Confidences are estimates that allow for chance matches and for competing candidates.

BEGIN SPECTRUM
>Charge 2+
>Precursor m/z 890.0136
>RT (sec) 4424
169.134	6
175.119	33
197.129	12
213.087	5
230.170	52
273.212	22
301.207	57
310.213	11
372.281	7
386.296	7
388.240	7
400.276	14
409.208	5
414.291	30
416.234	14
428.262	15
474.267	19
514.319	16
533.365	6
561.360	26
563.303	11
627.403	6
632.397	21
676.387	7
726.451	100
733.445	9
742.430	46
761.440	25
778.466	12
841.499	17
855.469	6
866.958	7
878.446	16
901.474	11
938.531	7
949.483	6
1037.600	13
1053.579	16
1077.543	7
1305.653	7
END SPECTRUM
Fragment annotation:
- 726.45: y6+
- 301.21: b1+
- 230.17: tag ion
- 742.43: b5+
- 175.12: y1+
- 273.21: a1+
- 841.50: b6+
- 514.32: b3+
- 1053.58: b8+
- 400.28: b2+
- 1037.60: y9+
- 197.13: internal VP
- 310.21: internal PVI
- 938.53: y8+
- 372.28: a2+
- 169.13: internal VP-CO
- 627.40: b4+
- 213.09: internal PD
- 409.21: internal VPDP
Peptide: [TMT6plex]-AVNLDVPDPVIIER
Confidence: confident
Mods: a TMT 6/10/11-plex tag on the N-terminus
Theoretical neutral mass: 1778.0141 Da
Bond coverage: 8 of 13
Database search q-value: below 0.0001
From protein: Adenylate kinase (adk, Q31L26)
Observed mass: 1778.013 Da
Stretches of unproven order: P7-D8, P9-E13

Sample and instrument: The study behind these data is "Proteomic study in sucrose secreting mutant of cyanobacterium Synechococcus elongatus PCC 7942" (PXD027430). Origin (species): Synechococcus elongatus PCC 7942 = FACHB-805. Digestion was done with trypsin. What were the spectra measured on? Q Exactive HF.